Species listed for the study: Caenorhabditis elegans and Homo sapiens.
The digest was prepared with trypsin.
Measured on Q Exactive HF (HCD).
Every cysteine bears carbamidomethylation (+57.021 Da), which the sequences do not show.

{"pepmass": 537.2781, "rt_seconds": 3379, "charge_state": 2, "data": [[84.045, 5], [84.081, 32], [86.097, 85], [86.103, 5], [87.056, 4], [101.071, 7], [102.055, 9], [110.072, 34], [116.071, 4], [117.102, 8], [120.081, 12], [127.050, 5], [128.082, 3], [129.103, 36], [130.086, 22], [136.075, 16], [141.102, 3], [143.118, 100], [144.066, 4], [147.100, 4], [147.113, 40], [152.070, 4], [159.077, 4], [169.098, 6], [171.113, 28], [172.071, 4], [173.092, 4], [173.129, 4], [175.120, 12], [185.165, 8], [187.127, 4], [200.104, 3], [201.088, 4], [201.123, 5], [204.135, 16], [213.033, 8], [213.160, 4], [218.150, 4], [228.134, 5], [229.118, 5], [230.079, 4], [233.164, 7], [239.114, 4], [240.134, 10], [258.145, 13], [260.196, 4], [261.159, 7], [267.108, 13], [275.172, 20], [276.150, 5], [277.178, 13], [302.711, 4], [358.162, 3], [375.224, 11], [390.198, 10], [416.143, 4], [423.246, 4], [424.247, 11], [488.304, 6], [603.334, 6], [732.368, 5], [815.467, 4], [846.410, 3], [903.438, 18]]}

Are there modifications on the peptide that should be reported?
The answer is no.

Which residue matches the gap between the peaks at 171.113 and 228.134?
A gap of 57.021 fits glycine (G), residue mass 57.021.

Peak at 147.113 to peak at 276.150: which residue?
The match is glutamate (E): gap 129.037, residue mass 129.043.

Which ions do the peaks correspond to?
* 84.05 = immonium E-H2O
* 84.08 = immonium K-NH3
* 86.10 = immonium L/I
* 87.06 = immonium N
* 102.06 = immonium E
* 129.10 = y1-H2O
* 130.09 = y1-NH3
* 143.12 = a2
* 147.11 = y1
* 171.11 = b2
* 172.07 = int(GN)
* 185.17 = int(LV-CO)
* 201.12 = int(DL-CO)
* 213.16 = int(LV)
* 228.13 = b3
* 229.12 = int(DL)
* 258.15 = y2-H2O
* 276.15 = y2
* 358.16 = int(EDL)
* 375.22 = y3
* 416.14 = int(GNED)
* 488.30 = y4
* 603.33 = y5
* 732.37 = y6
* 846.41 = y7
* 903.44 = y8

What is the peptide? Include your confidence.
GLGNEDLVEK [high]

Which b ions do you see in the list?
b2 and b3.

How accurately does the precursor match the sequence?
Theoretical m/z 537.2773; mass error +1.5 ppm.

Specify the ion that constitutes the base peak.
The ion a2 accounts for m/z 143.118: the first 2 residues (GL), charge 1+, minus CO.

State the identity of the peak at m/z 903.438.
Peak m/z 903.438 -> y8: the last 8 residues (GNEDLVEK), charge 1+.